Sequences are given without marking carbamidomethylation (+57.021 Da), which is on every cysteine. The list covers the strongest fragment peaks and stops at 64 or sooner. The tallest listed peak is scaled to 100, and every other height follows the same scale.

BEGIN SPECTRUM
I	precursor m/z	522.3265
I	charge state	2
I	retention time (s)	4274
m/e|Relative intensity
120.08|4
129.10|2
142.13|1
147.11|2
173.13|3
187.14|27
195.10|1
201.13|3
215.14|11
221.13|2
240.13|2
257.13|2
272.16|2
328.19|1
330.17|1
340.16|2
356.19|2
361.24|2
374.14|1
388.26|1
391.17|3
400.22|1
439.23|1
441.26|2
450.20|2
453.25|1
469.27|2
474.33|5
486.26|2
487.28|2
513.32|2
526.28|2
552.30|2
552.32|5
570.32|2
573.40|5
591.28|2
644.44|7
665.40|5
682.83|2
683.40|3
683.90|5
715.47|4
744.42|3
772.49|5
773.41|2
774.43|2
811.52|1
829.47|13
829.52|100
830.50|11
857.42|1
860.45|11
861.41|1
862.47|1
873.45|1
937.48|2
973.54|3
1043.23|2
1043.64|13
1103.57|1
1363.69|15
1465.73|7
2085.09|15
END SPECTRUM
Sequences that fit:
1. TIGGAAVLTIK (99%)
Modified residues: none
Chemical formula: C47H86N12O14
Monoisotopic mass: 1042.6386 Da
Precursor error: -0.2 ppm
Share of listed intensity explained: 58%
Cleavages seen: 8 of 10
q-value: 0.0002
Protein match: Leukotriene A-4 hydrolase (D915_007503, A0A4E0R355)
Protein's organism: Fasciola hepatica
Neutral mass: 1042.638 Da
Peaks accounted for:
147.11: y1
187.14: a2
215.14: b2
272.16: b3
361.24: y3
400.22: b5
453.25: b6-H2O
474.33: y4
513.32: parent-H2O^2+
552.32: b7-H2O
570.32: b7
573.40: y5
644.44: y6
665.40: b8-H2O
683.40: b8
715.47: y7
772.49: y8
811.52: y9-H2O
829.52: y9
1043.64: parent

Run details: Taxon: Fasciola hepatica. Sample details: material: extracellular vesicles from excretory-secretory products; time: adult stage, 5 h culture; extract: gravity flow dialysis isolation. Enzyme used for proteolysis: trypsin.